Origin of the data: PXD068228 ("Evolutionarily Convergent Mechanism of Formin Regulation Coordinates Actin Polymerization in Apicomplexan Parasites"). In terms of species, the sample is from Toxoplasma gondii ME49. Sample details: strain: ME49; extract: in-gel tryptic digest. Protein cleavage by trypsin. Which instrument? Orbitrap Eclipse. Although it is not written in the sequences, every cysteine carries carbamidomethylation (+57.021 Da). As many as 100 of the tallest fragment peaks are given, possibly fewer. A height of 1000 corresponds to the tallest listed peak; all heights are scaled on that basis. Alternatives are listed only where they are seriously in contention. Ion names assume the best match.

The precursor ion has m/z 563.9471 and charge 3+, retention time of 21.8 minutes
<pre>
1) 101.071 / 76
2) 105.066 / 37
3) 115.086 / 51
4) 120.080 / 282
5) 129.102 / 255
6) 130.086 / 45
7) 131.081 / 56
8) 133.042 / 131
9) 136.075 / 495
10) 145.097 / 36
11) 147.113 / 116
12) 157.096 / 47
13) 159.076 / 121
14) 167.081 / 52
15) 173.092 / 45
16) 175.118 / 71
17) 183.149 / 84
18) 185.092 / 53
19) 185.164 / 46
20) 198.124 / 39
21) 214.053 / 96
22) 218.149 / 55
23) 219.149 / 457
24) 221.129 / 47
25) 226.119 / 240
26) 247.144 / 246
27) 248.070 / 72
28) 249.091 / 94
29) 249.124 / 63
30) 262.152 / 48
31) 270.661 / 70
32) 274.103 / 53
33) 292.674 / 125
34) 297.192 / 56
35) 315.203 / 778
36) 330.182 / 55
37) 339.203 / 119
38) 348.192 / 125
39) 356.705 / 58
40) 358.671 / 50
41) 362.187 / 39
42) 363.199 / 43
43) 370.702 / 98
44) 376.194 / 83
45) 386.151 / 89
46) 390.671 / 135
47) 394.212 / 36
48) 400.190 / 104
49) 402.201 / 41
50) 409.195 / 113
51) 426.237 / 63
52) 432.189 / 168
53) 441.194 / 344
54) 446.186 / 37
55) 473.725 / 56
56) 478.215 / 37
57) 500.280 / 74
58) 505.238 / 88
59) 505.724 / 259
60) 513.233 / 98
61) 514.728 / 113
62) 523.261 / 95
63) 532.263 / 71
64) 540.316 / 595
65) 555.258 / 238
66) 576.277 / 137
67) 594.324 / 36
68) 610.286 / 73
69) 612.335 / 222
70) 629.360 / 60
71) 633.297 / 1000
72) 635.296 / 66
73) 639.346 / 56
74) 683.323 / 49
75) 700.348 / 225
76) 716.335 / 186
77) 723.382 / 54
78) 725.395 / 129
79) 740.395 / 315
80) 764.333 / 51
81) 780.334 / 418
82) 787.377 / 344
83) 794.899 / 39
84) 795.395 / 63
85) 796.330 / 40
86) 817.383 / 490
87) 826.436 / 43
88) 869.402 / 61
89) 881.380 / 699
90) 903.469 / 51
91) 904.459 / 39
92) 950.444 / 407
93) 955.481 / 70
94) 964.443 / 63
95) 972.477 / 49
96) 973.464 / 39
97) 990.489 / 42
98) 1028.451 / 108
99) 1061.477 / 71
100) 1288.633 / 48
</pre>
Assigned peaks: {"101.071": "Imm-Q", "129.102": "y1-H2O", "130.086": "y1-NH3", "131.081": "a2", "133.042": "Imm-C(cam)", "136.075": "Imm-Y", "147.113": "y1", "159.076": "b2", "218.149": "y2", "262.152": "y5-NH3 2+", "270.661": "y5 2+", "274.103": "b3", "297.192": "y3-H2O", "315.203": "y3", "339.203": "int(PIQ)", "362.187": "b7-NH3 2+", "370.702": "b7 2+", "386.151": "int(CPQ)", "394.212": "int(PQPA)", "402.201": "b4", "426.237": "y4-NH3", "540.316": "y5", "594.324": "b6-H2O", "612.335": "b6", "683.323": "y6-NH3", "700.348": "y6", "740.395": "b7", "787.377": "y7", "794.899": "y14 2+", "795.395": "y14 2+ iso1", "903.469": "b8", "950.444": "y8", "972.477": "b9-H2O", "973.464": "b9-NH3", "990.489": "b9", "1061.477": "y9-NH3", "1288.633": "y11"}
ID: TGDKPIQYSCPQPAK (high, 99%)
Chemical formula: C73H116N20O24S | Calculated mass: 1688.8192 Da | Error: +0.2 ppm | Explained intensity: 39% | Protein match: Uncharacterized protein (TGME49_271935, S8F1P9) | Position in protein: 55-69 | Protein's organism: Toxoplasma gondii | Order not fixed by the main ion series: P5-I6, P11-Q12
Probable second peptide in the scan: VFTM[Oxidation]GAENSR, 2+, precursor 564.26. Ions: y1 175.118, b2 247.144, b3 348.192, y3 376.194, y4 505.238, y5 576.277, y6 633.297, y7 780.334, y8 881.380, y9 1028.451